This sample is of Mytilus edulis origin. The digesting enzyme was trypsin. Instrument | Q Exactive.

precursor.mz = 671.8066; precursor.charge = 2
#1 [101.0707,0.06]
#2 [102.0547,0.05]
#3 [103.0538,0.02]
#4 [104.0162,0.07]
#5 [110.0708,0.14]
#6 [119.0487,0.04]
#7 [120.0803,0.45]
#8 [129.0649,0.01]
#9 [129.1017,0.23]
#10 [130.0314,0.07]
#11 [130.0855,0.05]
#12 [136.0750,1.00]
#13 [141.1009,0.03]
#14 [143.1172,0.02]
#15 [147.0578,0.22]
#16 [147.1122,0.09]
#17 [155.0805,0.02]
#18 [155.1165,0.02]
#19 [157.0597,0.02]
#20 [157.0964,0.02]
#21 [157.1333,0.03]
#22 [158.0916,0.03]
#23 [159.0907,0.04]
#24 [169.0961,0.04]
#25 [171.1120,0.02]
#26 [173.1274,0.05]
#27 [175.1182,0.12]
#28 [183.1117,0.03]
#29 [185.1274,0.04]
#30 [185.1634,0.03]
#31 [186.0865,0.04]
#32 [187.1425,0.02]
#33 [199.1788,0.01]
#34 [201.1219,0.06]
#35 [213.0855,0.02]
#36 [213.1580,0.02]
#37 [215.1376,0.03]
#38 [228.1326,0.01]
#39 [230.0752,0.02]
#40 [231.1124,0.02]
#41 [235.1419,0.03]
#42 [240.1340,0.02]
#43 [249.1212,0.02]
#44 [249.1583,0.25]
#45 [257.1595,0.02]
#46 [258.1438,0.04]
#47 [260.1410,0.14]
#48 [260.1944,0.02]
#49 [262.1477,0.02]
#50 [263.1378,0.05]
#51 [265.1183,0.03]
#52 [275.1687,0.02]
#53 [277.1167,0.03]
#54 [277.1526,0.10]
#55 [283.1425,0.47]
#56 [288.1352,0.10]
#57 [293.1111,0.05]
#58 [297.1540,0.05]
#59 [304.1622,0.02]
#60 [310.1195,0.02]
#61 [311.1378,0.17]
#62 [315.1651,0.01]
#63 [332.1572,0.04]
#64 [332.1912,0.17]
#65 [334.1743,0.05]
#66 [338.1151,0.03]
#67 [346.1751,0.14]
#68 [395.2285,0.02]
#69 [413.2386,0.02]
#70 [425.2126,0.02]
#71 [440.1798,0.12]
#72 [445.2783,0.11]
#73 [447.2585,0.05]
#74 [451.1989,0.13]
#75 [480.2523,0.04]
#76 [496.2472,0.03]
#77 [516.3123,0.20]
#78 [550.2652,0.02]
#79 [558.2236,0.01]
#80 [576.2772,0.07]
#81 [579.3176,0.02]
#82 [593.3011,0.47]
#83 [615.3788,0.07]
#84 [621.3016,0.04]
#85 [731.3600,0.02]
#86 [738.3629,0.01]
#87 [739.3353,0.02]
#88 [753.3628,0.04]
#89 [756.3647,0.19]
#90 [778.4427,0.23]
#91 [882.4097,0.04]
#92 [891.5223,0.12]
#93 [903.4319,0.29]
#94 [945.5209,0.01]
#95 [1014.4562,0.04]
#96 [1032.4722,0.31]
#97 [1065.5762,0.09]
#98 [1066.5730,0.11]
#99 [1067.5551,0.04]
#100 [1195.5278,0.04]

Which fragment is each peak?
136.0750 (Imm-Y), 283.1425 (a2), 593.3011 (y5), 120.0803 (Imm-F), 1032.4722 (y8), 903.4319 (y7), 756.3647 (y6), 311.1378 (b2), 440.1798 (b3), 175.1182 (y1), 576.2772 (y5-NH3), 293.1111 (int YE), 102.0547 (Imm-E), 297.1540 (y5++), 1195.5278 (y9), 332.1572 (int YPA), 169.0961 (int PA), 1014.4562 (y8-H2O), 496.2472 (y4), 277.1167 (int EF), 141.1009 (int PA-CO), 158.0916 (y1-NH3), 265.1183 (int YE-CO), 249.1212 (int EF-CO), 262.1477 (y2), 739.3353 (y6-NH3), 425.2126 (y3)

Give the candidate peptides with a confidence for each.
FYEFYPAYSR - 0.99

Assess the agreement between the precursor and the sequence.
Theoretical m/z 671.8088; mass error -3.2 ppm.

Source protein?
Insulin-like peptide receptor,Discoidin domain-containing receptor 2 (MEDL_51160, A0A8S3TYT1), residues 286 to 295.

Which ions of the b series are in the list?
b2 and b3.